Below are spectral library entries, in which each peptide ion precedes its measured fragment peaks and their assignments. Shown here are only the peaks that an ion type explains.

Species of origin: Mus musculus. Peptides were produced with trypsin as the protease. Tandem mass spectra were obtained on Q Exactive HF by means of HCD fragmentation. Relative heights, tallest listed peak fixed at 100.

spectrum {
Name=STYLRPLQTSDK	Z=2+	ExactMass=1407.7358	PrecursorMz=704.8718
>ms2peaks
129.102(100) [y1-H2O]
130.086(69) [y1-NH3]
136.075(95) [immonium Y]
147.112(99) [y1]
161.092(24) [a2]
189.087(21) [b2]
244.132(11) [y2-H2O]
262.138(68) [y2]
277.153(10) [int(YL)]
334.138(38) [b3-H2O]
349.171(48) [y3]
450.219(43) [y4]
621.335(43) [b5]
695.865(49) [parent-H2O²⁺]
788.402(30) [y7]
831.467(19) [b7]
931.535(17) [a8]
959.531(37) [b8]
1042.554(13) [b9-H2O]
1220.652(19) [y10]
1262.639(76) [b11]
}
Probability correct: 99%

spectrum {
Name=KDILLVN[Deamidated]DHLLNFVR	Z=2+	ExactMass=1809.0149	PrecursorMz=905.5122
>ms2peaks
120.081(83) [immonium F]
158.092(8) [y1-NH3]
175.118(52) [y1]
185.163(8) [int(LV-CO)]
199.179(17) [int(IL-CO)]
200.139(6) [int(LN-CO)]
201.122(26) [int(DI-CO)]
213.159(9) [int(LV)]
225.097(18) [int(DH-CO)]
226.117(31) [b2-H2O]
227.101(10) [b2-NH3]
227.174(27) [int(IL)]
228.133(19) [int(LN)]
229.117(21) [int(DI)]
244.128(39) [b2]
251.149(7) [int(HL)]
253.091(8) [int(DH)]
339.200(16) [b3-H2O]
342.201(6) [int(DIL)]
357.214(40) [b3]
442.300(18) [a4]
452.287(6) [b4-H2O]
470.298(33) [b4]
535.297(5) [y4]
555.382(17) [a5]
583.377(20) [b5]
648.375(7) [y5]
682.448(9) [b6]
898.523(47) [y7]
1013.550(32) [y8]
1128.573(100) [y9]
1227.642(77) [y10]
1340.722(40) [y11]
1453.802(22) [y12]
}
Probability correct: 99%